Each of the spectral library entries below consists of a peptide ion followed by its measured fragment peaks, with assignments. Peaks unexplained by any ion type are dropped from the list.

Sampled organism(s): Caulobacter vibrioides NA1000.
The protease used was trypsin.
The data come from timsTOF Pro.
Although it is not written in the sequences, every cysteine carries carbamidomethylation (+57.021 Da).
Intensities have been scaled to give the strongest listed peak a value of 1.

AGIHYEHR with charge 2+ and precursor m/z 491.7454
[273.1323, 0.02] internal HY-CO
[295.1505, 0.02] y2-NH3
[301.1287, 0.06] internal HY
[312.1762, 0.13] y2
[351.2138, 0.09] a4
[379.2079, 0.05] b4
[412.1605, 0.02] internal HYE-H2O
[430.1705, 0.02] internal HYE
[441.2195, 0.15] y3
[456.2235, 0.04] y7 2+
[542.2720, 0.05] b5
[567.2308, 0.01] internal HYEH
[586.2661, 0.02] y4-H2O
[604.2813, 0.66] y4
[671.3146, 0.06] b6
[723.3233, 0.05] y5-H2O
[724.3178, 0.08] y5-NH3
[741.3432, 1.00] y5
[780.3745, 0.01] a7
[808.3768, 0.08] b7
[854.4239, 0.06] y6
[911.4475, 0.03] y7
[982.4853, 0.95] precursor
Confidence: 0.99